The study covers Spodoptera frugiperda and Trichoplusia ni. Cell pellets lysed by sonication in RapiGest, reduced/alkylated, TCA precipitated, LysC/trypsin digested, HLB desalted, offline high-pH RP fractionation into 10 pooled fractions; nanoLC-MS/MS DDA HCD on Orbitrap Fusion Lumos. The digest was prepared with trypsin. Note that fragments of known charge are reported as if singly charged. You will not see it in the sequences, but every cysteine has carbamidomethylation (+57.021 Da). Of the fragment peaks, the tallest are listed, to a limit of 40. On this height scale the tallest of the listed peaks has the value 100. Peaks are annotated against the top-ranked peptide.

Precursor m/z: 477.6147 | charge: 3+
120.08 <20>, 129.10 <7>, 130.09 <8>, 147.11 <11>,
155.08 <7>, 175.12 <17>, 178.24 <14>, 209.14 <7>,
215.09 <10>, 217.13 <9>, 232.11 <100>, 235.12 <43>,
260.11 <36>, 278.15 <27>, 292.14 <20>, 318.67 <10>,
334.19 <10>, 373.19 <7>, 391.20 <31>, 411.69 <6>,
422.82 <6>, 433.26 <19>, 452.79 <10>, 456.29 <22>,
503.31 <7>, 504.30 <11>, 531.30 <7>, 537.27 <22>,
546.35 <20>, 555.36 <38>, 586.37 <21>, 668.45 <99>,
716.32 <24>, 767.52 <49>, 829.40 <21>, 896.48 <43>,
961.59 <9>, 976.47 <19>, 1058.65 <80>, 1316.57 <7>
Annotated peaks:
y1	175.12
y4	456.29
y5	555.36
y6	668.45
y7	767.52
y8²⁺	452.79
y9	961.59
y10	1058.65
y11²⁺	586.37
b2	260.11
b3	373.19
a2	232.11
PG internal	155.08
PGH internal	292.14
PGHVL internal	504.30
Candidate sequences:
- CVIPGHVLVAPIR	good, 95%
Mods: only the fixed ones | Theoretical neutral mass: 1429.8228 Da | Mass error: -0.4 ppm | Share of listed intensity explained: 56% | Backbone bonds with an ion: 9 of 12 | Measured neutral mass: 1429.822 Da | Order taken from the database: C1-V2, A10-I12